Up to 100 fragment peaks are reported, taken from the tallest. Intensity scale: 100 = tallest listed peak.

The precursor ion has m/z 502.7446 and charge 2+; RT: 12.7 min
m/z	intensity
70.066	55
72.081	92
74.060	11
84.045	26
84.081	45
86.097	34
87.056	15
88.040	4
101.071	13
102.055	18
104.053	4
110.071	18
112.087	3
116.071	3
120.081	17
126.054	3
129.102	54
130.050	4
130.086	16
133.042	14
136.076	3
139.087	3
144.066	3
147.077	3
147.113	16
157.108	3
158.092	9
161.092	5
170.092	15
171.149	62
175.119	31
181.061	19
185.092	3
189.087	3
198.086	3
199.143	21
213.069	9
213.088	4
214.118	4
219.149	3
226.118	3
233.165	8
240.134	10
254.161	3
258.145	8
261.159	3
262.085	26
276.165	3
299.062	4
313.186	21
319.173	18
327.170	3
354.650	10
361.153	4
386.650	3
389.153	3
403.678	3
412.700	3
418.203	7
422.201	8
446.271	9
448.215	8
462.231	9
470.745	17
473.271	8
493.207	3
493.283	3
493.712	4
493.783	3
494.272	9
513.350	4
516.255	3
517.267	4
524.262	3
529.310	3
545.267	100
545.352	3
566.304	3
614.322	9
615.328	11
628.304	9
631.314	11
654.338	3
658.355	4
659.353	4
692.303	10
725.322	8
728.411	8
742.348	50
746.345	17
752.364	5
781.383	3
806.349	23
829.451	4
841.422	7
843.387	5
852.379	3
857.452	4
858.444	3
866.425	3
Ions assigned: Imm-P (70.066), Imm-V (72.081), Imm-E-H2O (84.045), Imm-N (87.056), Imm-E (102.055), Imm-M (104.053), Imm-R-NH3 (112.087), y1-H2O (157.108), y1-NH3 (158.092), a2 (171.149), y1 (175.119), b2 (199.143), b3 (313.186), y3 (319.173), internal-VNM[Oxidation] (361.153), y7²⁺ (403.678), y4 (448.215), p-CH4SO²⁺ (470.745), y5 (545.267), y6-CH4SO (628.304), y6 (692.303), b7-H2O (725.322), y7-CH4SO (742.348), y7 (806.349), y8-CH4SO (841.422)
Likeliest peptide: VVNM[Oxidation]PEGSR
Estimated probability: 99%
PTMs: oxidation on M4 | Formula: C40H69N13O15S | Theoretical neutral mass: 1003.4757 Da | Explained intensity: 51% | Backbone bonds with an ion: 6 of 8 | Observed mass: 1003.475 Da | Stretches of unproven order: G7-S8

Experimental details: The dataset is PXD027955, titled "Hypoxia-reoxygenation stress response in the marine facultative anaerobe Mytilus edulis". Sample: Mytilus edulis. Sample details: material: digestive gland mitochondria; extract: phosphoprotein enrichment; treatment: normoxic control. Proteolytic enzyme: trypsin. Measured on Q Exactive.